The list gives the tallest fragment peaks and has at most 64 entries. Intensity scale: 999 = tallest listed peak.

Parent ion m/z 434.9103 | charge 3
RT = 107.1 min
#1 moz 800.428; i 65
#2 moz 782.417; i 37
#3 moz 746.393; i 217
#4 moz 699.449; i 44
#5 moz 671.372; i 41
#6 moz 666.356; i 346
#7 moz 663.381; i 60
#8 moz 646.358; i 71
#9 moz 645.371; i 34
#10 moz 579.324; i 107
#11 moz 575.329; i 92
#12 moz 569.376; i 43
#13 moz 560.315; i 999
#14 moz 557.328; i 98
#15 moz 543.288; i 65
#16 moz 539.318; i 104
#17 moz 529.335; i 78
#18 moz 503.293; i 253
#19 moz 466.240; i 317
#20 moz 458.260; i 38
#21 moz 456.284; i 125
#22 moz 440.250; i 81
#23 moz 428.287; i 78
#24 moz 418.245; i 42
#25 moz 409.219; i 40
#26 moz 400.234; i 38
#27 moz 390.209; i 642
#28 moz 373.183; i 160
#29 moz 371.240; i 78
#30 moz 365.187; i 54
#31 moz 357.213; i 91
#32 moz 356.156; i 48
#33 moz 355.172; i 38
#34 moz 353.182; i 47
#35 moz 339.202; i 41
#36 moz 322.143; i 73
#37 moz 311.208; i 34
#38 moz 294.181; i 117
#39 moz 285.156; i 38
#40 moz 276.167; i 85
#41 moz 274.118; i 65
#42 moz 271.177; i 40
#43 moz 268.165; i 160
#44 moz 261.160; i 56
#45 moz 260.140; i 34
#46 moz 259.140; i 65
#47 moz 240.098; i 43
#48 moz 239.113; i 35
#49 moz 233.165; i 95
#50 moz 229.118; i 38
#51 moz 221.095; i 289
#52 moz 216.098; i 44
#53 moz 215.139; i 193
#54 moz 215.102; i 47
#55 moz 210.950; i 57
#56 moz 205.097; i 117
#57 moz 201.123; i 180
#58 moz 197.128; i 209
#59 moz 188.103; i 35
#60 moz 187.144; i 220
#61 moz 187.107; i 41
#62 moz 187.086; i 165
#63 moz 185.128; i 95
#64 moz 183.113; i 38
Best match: KLDVTWGINTR - 99%
PTMs: none; Chemical formula: C58H95N17O17; Intensity explained: 50%; Bonds covered: 7 of 10; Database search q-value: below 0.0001; Source protein: Magnesium-protoporphyrin IX monomethyl ester oxidative cyclase, 66 kDa subunit (bchE, H2VFK1); Protein's organism: Chlorobaculum tepidum; Observed mass: 1301.709 Da; Order not shown by the fragments: K1-D3, T10-R11
Fragment matches: 560.32 (y5), 390.21 (y3), 503.29 (y4), 746.39 (y6), 201.12 (int(VT)), 373.18 (y3-NH3), 456.28 (b4), 539.32 (b5-H2O), 557.33 (b5), 357.21 (b3), 276.17 (y2), 428.29 (a4), 529.34 (a5), 800.43 (b7), 259.14 (y2-NH3), 543.29 (y5-NH3), 365.19 (y6-NH3++), 215.10 (int(DV)), 216.10 (int(NT)), 339.20 (b3-H2O), 187.11 (int(DV-CO)), 229.12 (int(LD)), 285.16 (int(GIN)), 183.11 (int(VT-H2O)), 782.42 (b7-H2O), 188.10 (int(NT-CO))
Probable co-eluting peptide: GFSLGFSR [z=2] - 205.10 (b2), 409.22 (y3), 466.24 (y4), 579.32 (y5), 666.36 (y6)

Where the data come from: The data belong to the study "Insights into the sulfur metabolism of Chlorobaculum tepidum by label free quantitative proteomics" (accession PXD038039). organism=Chlorobaculum tepidum TLS. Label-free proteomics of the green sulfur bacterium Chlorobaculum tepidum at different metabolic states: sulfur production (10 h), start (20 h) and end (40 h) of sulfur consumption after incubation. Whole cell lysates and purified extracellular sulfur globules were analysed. Lysis in S-TRAP buffer, TCEP/IAA, S-TRAP digestion, C18 desalting; nanoLC (C18, 45 min gradient for globules, 180 min for cells) on Orbitrap Fusion Lumos, DDA, HCD. The sample: material: whole cell lysate; time: 20 hours post incubation. The protein sample was treated with trypsin for digestion. The spectra were recorded with HCD fragmentation.